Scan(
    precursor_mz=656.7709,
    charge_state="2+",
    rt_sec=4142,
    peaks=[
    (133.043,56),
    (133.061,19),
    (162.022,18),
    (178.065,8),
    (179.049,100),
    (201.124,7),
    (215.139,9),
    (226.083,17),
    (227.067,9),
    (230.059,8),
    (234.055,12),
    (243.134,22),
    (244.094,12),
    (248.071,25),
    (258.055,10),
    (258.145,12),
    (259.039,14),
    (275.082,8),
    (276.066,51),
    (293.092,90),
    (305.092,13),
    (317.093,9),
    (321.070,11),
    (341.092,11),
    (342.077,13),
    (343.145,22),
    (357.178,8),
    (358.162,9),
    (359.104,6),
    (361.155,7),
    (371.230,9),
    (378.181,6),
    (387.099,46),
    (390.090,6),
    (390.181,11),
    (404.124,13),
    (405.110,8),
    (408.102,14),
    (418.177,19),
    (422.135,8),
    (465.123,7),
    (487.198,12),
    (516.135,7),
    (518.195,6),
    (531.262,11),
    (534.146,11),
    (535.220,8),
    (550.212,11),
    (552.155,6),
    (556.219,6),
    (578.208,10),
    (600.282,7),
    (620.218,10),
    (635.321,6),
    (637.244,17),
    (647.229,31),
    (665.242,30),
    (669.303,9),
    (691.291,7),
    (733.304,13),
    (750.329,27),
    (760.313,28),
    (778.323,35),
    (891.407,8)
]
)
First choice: LSC[+57.0215]C[+57.0215]SGLLENC[+57.0215]
Estimated confidence: confident
Modifications: carbamidomethylation on C3, carbamidomethylation on C4 and carbamidomethylation on C11 | Formula: C50H85N15O20S3 | Calculated monoisotopic mass: 1311.5257 Da | Mass error: +1.1 ppm | Explained intensity: 70% | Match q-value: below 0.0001 | Order not shown by the fragments: L1-S2, C4-G6
Peak labels:
m/z 133.043: imm C(cam)
m/z 179.049: y1
m/z 201.124: b2
m/z 215.139: int. LE-CO
m/z 226.083: int. EN-H2O
m/z 230.059: int. SC[+57.0215]-H2O
m/z 243.134: int. LE
m/z 244.094: int. EN
m/z 248.071: int. SC[+57.0215]
m/z 258.145: int. SGL
m/z 275.082: y2-H2O
m/z 276.066: y2-NH3
m/z 293.092: y2
m/z 305.092: int. C[+57.0215]SG
m/z 321.070: int. C[+57.0215]C[+57.0215]
m/z 343.145: b3-H2O
m/z 357.178: int. LEN
m/z 361.155: b3
m/z 371.230: int. SGLL
m/z 390.090: int. SC[+57.0215]C[+57.0215]-H2O
m/z 404.124: y3-H2O
m/z 405.110: y3-NH3
m/z 408.102: int. SC[+57.0215]C[+57.0215]
m/z 418.177: int. C[+57.0215]SGL
m/z 422.135: y3
m/z 465.123: int. C[+57.0215]C[+57.0215]SG
m/z 518.195: y4-NH3
m/z 535.220: y4
m/z 637.244: a6
m/z 647.229: b6-H2O
m/z 665.242: b6
m/z 750.329: a7
m/z 760.313: b7-H2O
m/z 778.323: b7
m/z 891.407: b8

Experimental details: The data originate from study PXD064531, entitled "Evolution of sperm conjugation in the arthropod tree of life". The sample: organism: Cuerna striata; material: spermatostyles (pooled from several males); extract: SDS-PAGE gel slice, in-gel tryptic digest; fraction: gel slice 4. Proteins were subjected to digestion with trypsin. Measurements were performed with Orbitrap Fusion Lumos as the instrument.